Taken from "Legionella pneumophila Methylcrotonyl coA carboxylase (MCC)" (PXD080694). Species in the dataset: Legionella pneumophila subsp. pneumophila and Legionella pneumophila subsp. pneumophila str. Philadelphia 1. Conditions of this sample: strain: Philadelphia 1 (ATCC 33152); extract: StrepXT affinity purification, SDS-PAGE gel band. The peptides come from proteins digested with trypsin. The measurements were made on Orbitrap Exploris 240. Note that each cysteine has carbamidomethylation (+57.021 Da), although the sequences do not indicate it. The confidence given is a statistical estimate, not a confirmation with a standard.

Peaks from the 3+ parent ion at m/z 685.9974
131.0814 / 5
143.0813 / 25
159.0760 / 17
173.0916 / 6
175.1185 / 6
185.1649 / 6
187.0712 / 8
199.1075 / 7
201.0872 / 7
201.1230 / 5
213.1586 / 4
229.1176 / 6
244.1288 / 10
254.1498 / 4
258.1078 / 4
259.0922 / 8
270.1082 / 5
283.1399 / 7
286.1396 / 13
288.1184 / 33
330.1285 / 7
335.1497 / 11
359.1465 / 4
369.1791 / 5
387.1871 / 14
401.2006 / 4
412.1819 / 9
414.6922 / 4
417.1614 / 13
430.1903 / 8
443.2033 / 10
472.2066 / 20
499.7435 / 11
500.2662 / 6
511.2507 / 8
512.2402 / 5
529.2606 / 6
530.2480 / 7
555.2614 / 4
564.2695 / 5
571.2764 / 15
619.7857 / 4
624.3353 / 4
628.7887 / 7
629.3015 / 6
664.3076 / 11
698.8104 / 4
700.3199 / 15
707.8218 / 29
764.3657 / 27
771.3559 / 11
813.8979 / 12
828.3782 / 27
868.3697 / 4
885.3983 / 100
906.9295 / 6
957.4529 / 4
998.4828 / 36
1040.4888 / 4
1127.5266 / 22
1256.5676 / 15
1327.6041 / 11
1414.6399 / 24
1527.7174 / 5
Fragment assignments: 175.1185 = y1, 335.1497 = y2, 472.2066 = y3, 571.2764 = y4, 286.1396 = y4^2, 700.3199 = y5, 771.3559 = y6, 828.3782 = y7, 414.6922 = y7^2, 885.3983 = y8, 443.2033 = y8^2, 998.4828 = y9, 499.7435 = y9^2, 1127.5266 = y10, 564.2695 = y10^2, 1256.5676 = y11, 628.7887 = y11^2, 1327.6041 = y12, 664.3076 = y12^2, 1414.6399 = y13, 707.8218 = y13^2, 1527.7174 = y14, 764.3657 = y14^2, 813.8979 = y15^2, 906.9295 = y17^2, 957.4529 = y18^2, 143.0813 = b2, 244.1288 = b3, 430.1903 = b5, 529.2606 = b6, 868.3697 = y8-17, 555.2614 = y10-18^2, 619.7857 = y11-18^2, 698.8104 = y13-18^2, 283.1399 = b4-18, 412.1819 = b5-18, 511.2507 = b6-18, 624.3353 = b7-18, 1040.4888 = b11-18, 131.0814 = int TG-28, 159.0760 = int TG, 173.0916 = int AT, 185.1649 = int VI-28, 187.0712 = int GE, 201.0872 = int AE, 201.1230 = int IS, 213.1586 = int VI, 229.1176 = int EV, 258.1078 = int GAE, 259.0922 = int EE, 270.1082 = int TGE-18, 288.1184 = int TGE, 330.1285 = int AEE, 387.1871 = int TGEV, 401.2006 = int ISAE, 417.1614 = int SAEE
Interpretation: AATGEVISAEELGGAEVHCR
Certainty: 0.99
Modified residues: only the fixed ones | Formula: C84H138N26O32S | Mass error: +0.6 ppm | Protein: Propionyl CoA carboxylase beta subunit (lpg1827, Q5ZUH1) | Location: 221-240 | Precursor neutral mass: 2054.970 Da